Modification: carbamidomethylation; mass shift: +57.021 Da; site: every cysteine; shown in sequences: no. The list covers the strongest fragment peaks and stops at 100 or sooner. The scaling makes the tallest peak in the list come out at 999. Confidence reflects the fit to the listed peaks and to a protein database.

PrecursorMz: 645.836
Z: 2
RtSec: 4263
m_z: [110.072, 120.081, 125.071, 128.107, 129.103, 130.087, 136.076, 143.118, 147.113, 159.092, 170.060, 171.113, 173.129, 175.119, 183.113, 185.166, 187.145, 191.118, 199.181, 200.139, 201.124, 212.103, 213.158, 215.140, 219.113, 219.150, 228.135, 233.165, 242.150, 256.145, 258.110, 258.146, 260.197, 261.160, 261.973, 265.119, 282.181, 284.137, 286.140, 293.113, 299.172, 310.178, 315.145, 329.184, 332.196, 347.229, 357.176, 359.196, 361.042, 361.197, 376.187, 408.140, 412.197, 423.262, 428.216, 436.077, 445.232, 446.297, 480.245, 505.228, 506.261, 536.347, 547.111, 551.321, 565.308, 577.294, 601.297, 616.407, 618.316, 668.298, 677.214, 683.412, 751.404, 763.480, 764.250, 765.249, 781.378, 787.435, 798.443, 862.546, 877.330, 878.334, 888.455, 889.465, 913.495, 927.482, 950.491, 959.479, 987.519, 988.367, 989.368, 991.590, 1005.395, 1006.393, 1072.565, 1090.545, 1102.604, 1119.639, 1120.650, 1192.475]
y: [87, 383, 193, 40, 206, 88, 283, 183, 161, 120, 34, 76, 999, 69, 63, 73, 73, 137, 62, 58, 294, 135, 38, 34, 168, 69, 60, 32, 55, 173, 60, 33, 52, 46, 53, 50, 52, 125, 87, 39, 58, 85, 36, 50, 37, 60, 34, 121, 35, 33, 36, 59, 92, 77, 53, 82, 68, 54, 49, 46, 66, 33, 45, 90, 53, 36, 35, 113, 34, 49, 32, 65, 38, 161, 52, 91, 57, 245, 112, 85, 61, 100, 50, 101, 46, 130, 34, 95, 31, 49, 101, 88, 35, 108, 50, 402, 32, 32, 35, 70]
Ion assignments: 147.113 y1 +K | 310.178 y2 +Y | 423.262 y3 +L | 536.347 y4 +L | 683.412 y5 +F | 798.443 y6 +D | 927.482 y7 +E | 1090.545 y8 +Y | 201.124 b2 +TV | 129.103 y1-H2O | 130.087 y1-NH3 | 183.113 b2-H2O | 173.129 a2 | 376.187 int DFL | 408.140 int YED | 505.228 int EDFL | 120.081 imm. F | 136.076 imm. Y
Match: TVYEDFLLYK (prob. 99%)
Modifications: none
Share of listed intensity explained: 38%
Bond coverage: 8 of 9
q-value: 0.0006
Protein's organism: Danio rerio
Precursor neutral mass: 1289.657 Da
Order not fixed by the main ion series: T1-V2

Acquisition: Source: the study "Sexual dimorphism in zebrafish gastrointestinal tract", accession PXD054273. Taxonomy: Danio rerio. Protease: trypsin. Which instrument and fragmentation? Q Exactive HF and HCD.